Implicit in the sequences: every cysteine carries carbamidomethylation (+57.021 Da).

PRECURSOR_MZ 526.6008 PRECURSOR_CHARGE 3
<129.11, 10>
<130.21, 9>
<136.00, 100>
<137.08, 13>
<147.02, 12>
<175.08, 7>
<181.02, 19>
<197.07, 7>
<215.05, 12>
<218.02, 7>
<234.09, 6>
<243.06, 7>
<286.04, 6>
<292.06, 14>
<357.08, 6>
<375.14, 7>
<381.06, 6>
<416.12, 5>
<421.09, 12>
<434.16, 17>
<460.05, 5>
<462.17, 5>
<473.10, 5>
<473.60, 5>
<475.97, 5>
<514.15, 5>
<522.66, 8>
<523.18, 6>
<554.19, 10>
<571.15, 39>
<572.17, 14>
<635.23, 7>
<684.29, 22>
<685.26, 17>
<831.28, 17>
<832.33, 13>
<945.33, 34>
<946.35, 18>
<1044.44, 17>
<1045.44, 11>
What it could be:
- YQEIVNFLHQMR [99%]
Modified residues: none
Elemental formula: C71H108N20O19S
Calculated monoisotopic mass: 1576.7820 Da
Precursor error: -0.9 ppm
Cleavages seen: 9 of 11
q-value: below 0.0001
Protein match: Peptidase M14, carboxypeptidase A (Tery_2921, Q110I7)
Position in protein: 14-25
Neutral mass: 1576.781 Da
Order not shown by the fragments: Y1-Q2, Q10-M11
Fragment ions: 136.00 Y immonium; 175.08 y1; 286.04 y4^2; 292.06 b2; 421.09 b3; 434.16 y3; 473.10 y7^2; 522.66 y8^2; 554.19 y4-NH3; 571.15 y4; 572.17 y4 M+1; 684.29 y5; 831.28 y6; 945.33 y7; 946.35 y7 M+1; 1044.44 y8; 1045.44 y8 M+1

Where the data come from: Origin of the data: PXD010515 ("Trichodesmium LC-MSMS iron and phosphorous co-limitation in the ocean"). Organism: Trichodesmium erythraeum IMS101. Experimental condition: strain: IMS101. Digest: trypsin. Acquisition instrument: Orbitrap Fusion. Fragment m/z values are accurate only to about 0.5.